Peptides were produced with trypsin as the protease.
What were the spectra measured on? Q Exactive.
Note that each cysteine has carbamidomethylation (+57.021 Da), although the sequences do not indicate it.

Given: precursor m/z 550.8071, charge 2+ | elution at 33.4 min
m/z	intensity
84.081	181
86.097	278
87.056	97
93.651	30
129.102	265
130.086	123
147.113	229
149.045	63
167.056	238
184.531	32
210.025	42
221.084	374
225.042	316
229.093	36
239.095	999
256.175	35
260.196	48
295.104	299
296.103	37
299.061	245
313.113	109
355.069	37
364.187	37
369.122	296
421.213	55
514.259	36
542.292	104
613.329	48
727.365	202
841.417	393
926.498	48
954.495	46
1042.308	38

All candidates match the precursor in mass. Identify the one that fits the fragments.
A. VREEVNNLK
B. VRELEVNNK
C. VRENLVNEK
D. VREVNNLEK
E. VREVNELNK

Option A: VREEVNNLK. b and y ion matches: 10 for A, 3 for B, 3 for C, 3 for D and 5 for E.

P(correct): 99%
Ion assignments:
  147.113 y1
  260.196 y2
  256.175 b2
  514.259 b4
  613.329 b5
  727.365 b6
  364.187 b6++
  841.417 b7
  421.213 b7++
  954.495 b8
  129.102 y1-H2O
  130.086 y1-NH3
  926.498 a8
  542.292 precursor-NH3++
  84.081 K-NH3 immonium
  86.097 L/I immonium
  87.056 N immonium